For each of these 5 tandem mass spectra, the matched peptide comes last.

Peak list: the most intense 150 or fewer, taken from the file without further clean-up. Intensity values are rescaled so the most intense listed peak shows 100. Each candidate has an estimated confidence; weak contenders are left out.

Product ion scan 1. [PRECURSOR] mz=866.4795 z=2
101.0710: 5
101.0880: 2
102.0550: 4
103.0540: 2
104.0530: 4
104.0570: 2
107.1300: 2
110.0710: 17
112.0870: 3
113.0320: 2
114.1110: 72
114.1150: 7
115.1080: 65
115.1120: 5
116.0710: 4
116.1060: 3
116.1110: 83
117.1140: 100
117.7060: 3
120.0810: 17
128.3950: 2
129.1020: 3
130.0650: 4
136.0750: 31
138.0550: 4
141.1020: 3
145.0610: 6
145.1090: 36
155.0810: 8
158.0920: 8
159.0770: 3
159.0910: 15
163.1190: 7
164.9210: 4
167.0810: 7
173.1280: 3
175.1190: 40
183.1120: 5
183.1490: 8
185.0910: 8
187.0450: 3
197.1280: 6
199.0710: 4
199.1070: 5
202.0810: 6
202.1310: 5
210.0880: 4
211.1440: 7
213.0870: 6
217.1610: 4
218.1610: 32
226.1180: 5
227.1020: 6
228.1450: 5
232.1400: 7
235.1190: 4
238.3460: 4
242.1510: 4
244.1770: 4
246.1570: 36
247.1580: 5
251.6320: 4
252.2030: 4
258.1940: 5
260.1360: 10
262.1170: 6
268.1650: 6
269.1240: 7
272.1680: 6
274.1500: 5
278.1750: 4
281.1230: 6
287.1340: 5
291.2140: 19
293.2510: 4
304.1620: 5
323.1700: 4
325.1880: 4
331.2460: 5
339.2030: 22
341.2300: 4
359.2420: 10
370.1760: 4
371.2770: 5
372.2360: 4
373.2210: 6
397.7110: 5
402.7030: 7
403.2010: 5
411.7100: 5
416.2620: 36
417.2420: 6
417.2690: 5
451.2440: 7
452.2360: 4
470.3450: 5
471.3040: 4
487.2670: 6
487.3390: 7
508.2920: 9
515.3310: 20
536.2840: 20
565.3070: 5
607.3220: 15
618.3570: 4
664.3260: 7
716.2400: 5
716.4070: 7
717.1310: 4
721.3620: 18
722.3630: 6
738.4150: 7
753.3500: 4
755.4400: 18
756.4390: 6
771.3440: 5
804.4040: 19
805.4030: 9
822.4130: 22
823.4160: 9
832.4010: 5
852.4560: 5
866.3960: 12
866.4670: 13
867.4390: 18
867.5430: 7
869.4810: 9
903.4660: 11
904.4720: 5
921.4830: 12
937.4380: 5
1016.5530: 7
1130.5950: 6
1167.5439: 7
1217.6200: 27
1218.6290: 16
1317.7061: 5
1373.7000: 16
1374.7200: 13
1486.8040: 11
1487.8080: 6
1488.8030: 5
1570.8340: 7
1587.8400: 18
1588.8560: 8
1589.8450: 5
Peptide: [iTRAQ4plex]-TIGVSNFNPLQIER
Probability: 99%
Bonds covered: 11 of 13
Peak assignments: 101.07: Q immonium, 102.06: E immonium, 112.09: R-17 immonium, 114.11: tag reporter, 114.12: tag reporter, 115.11: tag reporter, 115.11: tag reporter, 116.11: tag reporter, 116.11: tag reporter, 117.11: tag reporter, 120.08: F immonium, 145.11: intact tag, 158.09: y1-17, 175.12: y1, 218.16: a1, 246.16: b1, 247.16: b1 isotope, 287.13: y2-17, 304.16: y2, 325.19: internal-NPL, 331.25: a2, 339.20: internal-PLQ, 341.23: b2-18, 359.24: b2, 416.26: b3, 417.24: y3, 417.27: b3 isotope, 487.34: a4, 515.33: b4, 716.41: b6, 738.42: y6-17, 755.44: y6, 756.44: y6 isotope, 852.46: y7-17, 869.48: y7, 1016.55: y8, 1130.60: y9, 1217.62: y10, 1218.63: y10 isotope, 1486.80: y13, 1487.81: y13 isotope, 1488.80: y13 2nd isotope

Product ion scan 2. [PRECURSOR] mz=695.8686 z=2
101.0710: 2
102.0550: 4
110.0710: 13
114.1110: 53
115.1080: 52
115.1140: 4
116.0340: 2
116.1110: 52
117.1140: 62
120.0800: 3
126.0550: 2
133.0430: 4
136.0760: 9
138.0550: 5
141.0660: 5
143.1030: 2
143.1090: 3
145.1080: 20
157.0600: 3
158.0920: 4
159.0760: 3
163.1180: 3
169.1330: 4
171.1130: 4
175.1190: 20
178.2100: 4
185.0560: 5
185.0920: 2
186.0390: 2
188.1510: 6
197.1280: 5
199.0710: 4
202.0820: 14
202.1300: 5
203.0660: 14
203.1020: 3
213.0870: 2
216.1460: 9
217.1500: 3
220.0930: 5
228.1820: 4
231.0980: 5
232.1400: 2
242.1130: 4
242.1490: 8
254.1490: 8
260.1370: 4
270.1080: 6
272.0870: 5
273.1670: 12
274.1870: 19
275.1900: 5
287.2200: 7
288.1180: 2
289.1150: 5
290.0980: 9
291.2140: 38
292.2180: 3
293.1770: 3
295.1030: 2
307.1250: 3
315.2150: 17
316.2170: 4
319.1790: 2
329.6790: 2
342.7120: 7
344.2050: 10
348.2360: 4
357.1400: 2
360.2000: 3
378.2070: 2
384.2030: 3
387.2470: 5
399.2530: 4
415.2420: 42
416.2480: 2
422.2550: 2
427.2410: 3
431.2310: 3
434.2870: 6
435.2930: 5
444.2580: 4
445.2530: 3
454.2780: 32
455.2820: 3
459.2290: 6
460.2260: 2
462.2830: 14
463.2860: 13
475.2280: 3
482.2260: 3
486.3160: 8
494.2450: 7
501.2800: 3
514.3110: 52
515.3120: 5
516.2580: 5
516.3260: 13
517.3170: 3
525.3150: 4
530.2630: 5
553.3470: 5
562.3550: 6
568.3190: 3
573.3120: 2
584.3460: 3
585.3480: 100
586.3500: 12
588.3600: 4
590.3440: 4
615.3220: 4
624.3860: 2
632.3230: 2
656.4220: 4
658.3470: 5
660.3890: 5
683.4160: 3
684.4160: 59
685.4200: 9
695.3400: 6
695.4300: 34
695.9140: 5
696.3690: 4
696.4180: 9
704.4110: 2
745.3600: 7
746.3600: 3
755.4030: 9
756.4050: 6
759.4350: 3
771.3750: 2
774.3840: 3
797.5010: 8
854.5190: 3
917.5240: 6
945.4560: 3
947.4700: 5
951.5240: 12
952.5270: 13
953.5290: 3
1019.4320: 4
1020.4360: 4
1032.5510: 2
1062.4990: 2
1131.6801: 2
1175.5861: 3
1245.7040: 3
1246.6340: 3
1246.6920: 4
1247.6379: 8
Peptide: [iTRAQ4plex]-QAAVAVLGTESNS
Probability: 99%
Bonds covered: 10 of 12
Peak assignments: 101.07: Q immonium, 102.06: E immonium, 114.11: tag reporter, 115.11: tag reporter, 115.11: tag reporter, 116.11: tag reporter, 117.11: tag reporter, 145.11: intact tag, 202.08: y2-18, 203.07: y2-17, 220.09: y2, 242.15: internal-AAV, 270.11: internal-GTE-18, 273.17: b1, 288.12: internal-GTE, 289.12: y3-18, 290.10: y3-17, 307.13: y3, 344.21: b2, 387.25: a3, 415.24: b3, 416.25: b3 isotope, 486.32: a4, 514.31: b4, 515.31: b4 isotope, 568.32: b5-17, 585.35: b5, 586.35: b5 isotope, 656.42: a6, 684.42: b6, 685.42: b6 isotope, 797.50: b7, 854.52: b8

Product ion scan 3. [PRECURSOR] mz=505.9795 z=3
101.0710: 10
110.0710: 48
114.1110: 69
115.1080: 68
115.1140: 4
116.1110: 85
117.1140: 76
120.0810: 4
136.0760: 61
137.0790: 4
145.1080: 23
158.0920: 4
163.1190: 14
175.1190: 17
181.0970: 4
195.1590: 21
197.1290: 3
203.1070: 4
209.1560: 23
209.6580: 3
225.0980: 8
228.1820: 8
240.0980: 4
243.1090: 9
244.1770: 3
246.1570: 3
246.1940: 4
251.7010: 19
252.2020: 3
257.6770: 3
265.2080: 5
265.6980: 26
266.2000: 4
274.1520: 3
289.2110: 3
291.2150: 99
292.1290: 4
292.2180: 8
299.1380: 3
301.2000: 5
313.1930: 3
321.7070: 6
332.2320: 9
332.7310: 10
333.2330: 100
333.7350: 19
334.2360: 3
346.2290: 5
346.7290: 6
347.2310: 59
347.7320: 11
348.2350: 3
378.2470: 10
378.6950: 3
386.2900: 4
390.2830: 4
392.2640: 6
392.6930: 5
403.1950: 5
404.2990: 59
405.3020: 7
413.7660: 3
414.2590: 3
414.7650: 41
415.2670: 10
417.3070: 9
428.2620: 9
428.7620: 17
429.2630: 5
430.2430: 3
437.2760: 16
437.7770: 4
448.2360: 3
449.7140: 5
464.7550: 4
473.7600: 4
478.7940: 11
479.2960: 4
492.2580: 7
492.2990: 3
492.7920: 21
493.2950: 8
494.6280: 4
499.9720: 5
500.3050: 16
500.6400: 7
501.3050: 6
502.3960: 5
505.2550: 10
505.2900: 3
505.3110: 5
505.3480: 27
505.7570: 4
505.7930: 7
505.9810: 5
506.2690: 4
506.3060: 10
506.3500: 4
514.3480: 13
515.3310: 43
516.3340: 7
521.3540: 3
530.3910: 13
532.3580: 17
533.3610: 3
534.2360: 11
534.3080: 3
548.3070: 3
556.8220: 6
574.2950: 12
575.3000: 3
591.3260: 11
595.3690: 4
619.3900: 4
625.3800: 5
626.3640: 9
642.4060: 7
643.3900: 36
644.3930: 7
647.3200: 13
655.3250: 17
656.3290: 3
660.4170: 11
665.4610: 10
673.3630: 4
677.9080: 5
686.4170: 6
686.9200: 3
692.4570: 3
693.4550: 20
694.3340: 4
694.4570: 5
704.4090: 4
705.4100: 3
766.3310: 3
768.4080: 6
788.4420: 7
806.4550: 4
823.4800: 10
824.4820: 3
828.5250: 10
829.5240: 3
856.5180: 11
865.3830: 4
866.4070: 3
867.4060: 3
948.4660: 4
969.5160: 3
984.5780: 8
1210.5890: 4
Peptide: [iTRAQ4plex]-K[iTRAQ4plex]LYYQQLK[iTRAQ4plex]
Probability: 99%
Bonds covered: 7 of 7
Peak assignments: 101.07: Q immonium, 114.11: tag reporter, 115.11: tag reporter, 115.11: tag reporter, 116.11: tag reporter, 117.11: tag reporter, 136.08: Y immonium, 137.08: Y immonium isotope, 145.11: intact tag, 209.16: b1(2+), 209.66: b1(2+) isotope, 265.70: b2(2+), 266.20: b2(2+) isotope, 291.22: y1, 292.13: internal-YQ, 292.22: y1 isotope, 347.23: b3(2+), 347.73: b3(2+) isotope, 348.24: b3(2+) 2nd isotope, 386.29: y2-18, 404.30: y2, 405.30: y2 isotope, 417.31: b1, 428.76: b4(2+), 429.26: b4(2+) isotope, 492.79: b5(2+), 493.30: b5(2+) isotope, 499.97: parent-18(3+), 500.31: parent-17(3+), 500.64: parent-17(3+) isotope, 502.40: a2, 505.98: parent(3+), 514.35: y3-18, 515.33: y3-17, 516.33: y3-17 isotope, 530.39: b2, 532.36: y3, 533.36: y3 isotope, 548.31: b6-17(2+), 556.82: b6(2+), 642.41: y4-18, 643.39: y4-17, 644.39: y4-17 isotope, 660.42: y4, 665.46: a3, 693.46: b3, 694.46: b3 isotope, 806.46: y5-17, 823.48: y5, 824.48: y5 isotope, 828.53: a4, 829.52: a4 isotope, 856.52: b4, 969.52: y6-17, 984.58: b5

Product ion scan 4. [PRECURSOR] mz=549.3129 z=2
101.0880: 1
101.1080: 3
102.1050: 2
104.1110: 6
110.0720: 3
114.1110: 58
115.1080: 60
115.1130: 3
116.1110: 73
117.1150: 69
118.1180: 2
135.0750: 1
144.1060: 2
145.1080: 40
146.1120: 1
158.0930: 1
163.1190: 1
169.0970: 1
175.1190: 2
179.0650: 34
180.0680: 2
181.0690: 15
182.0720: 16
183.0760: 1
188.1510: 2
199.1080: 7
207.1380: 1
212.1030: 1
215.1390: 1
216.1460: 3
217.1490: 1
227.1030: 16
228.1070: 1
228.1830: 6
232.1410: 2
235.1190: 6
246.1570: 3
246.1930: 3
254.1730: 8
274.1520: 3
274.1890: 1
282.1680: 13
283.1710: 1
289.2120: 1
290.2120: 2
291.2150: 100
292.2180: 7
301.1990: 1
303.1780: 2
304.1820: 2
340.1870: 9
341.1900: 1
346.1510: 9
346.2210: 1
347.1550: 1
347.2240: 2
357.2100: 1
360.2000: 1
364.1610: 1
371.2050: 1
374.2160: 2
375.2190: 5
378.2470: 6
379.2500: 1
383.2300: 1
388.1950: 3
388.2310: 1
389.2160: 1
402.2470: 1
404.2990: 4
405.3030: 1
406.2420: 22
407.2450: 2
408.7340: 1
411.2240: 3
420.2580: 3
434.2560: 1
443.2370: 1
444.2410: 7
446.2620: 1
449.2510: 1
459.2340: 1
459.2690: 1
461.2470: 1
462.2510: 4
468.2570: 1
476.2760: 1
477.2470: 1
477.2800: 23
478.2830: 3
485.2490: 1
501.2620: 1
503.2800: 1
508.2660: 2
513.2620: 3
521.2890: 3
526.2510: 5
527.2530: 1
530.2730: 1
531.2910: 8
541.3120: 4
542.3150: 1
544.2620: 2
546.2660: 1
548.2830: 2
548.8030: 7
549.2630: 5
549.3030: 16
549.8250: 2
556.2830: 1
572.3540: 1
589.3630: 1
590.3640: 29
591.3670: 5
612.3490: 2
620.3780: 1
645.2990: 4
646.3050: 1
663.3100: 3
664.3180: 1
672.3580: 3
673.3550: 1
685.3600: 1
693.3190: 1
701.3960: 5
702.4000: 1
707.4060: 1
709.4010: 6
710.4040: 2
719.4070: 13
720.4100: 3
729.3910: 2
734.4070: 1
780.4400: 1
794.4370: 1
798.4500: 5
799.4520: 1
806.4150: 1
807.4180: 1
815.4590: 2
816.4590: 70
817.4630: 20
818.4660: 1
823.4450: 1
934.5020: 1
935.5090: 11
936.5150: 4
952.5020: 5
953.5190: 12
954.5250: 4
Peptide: [iTRAQ4plex]-HPELADK[iTRAQ4plex]
Probability: 99%
Bonds covered: 6 of 6
Peak assignments: 110.07: H immonium, 114.11: tag reporter, 115.11: tag reporter, 115.11: tag reporter, 116.11: tag reporter, 117.12: tag reporter, 118.12: tag reporter isotope, 145.11: intact tag, 146.11: intact tag isotope, 199.11: internal-PE-28, 227.10: internal-PE, 228.11: internal-PE isotope, 254.17: a1, 274.19: y1-17, 282.17: b1, 283.17: b1 isotope, 291.22: y1, 292.22: y1 isotope, 340.19: internal-PEL, 341.19: internal-PEL isotope, 388.23: y2-18, 389.22: y2-17, 406.24: y2, 407.25: y2 isotope, 408.73: y6(2+), 411.22: internal-PELA, 459.27: y3-18, 477.28: y3, 478.28: y3 isotope, 508.27: b3, 526.25: internal-PELAD, 527.25: internal-PELAD isotope, 572.35: y4-18, 590.36: y4, 591.37: y4 isotope, 701.40: y5-18, 702.40: y5-18 isotope, 719.41: y5, 720.41: y5 isotope, 798.45: y6-18, 799.45: y6-18 isotope, 807.42: b6, 816.46: y6, 817.46: y6 isotope, 818.47: y6 2nd isotope

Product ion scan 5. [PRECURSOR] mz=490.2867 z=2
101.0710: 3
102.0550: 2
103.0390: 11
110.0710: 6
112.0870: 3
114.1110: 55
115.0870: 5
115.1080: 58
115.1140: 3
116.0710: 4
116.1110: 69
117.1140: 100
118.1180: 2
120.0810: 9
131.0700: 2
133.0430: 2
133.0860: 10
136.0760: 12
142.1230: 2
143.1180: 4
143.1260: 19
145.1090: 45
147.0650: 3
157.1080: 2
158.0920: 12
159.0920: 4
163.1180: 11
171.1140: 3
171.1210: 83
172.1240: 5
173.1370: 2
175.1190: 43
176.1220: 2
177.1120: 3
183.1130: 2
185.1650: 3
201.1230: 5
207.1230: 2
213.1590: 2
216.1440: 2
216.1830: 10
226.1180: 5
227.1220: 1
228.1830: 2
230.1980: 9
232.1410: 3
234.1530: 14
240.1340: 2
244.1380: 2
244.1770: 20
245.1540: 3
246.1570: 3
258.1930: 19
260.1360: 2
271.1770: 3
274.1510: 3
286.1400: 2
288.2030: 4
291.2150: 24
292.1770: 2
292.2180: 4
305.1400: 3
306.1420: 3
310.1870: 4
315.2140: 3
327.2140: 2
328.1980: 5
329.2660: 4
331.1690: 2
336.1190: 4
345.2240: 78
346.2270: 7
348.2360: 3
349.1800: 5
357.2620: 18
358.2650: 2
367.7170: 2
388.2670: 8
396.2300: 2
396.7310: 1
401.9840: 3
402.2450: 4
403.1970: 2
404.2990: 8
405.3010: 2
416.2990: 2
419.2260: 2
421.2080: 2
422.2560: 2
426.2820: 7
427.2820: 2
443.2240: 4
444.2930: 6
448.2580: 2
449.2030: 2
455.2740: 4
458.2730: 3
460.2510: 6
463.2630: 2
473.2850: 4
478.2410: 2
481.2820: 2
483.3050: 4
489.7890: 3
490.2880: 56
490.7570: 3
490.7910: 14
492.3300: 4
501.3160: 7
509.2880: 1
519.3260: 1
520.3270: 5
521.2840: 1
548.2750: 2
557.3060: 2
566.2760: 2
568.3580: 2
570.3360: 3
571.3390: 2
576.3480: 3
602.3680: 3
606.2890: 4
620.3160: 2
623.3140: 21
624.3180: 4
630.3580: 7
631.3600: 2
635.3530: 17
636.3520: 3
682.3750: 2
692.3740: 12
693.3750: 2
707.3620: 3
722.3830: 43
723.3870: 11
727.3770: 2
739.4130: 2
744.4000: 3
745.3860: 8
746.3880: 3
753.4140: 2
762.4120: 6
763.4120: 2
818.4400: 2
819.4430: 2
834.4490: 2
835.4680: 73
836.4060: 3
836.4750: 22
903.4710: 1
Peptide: [iTRAQ4plex]-LVYDGIR
Probability: 99%
Bonds covered: 6 of 6
Peak assignments: 112.09: R-17 immonium, 114.11: tag reporter, 115.11: tag reporter, 115.11: tag reporter, 116.11: tag reporter, 117.11: tag reporter, 118.12: tag reporter isotope, 136.08: Y immonium, 145.11: intact tag, 157.11: y1-18, 158.09: y1-17, 175.12: y1, 176.12: y1 isotope, 230.20: a1, 258.19: b1, 271.18: y2-17, 286.14: internal-DGI, 288.20: y2, 327.21: y3-18, 328.20: y3-17, 329.27: a2, 336.12: internal-YDG, 345.22: y3, 346.23: y3 isotope, 357.26: b2, 358.27: b2 isotope, 443.22: y4-17, 449.20: internal-YDGI, 460.25: y4, 481.28: parent-18(2+), 490.29: parent(2+), 490.79: parent(2+) isotope, 492.33: a3, 520.33: b3, 606.29: y5-17, 623.31: y5, 624.32: y5 isotope, 635.35: b4, 636.35: b4 isotope, 692.37: b5, 693.38: b5 isotope, 722.38: y6, 723.39: y6 isotope

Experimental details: The sample originates from Mus musculus. Conditions of this sample: material: sperm; itraq mix: Cmtm4 knockout and wild type. Digestion was done with trypsin. Instrument = Q Exactive.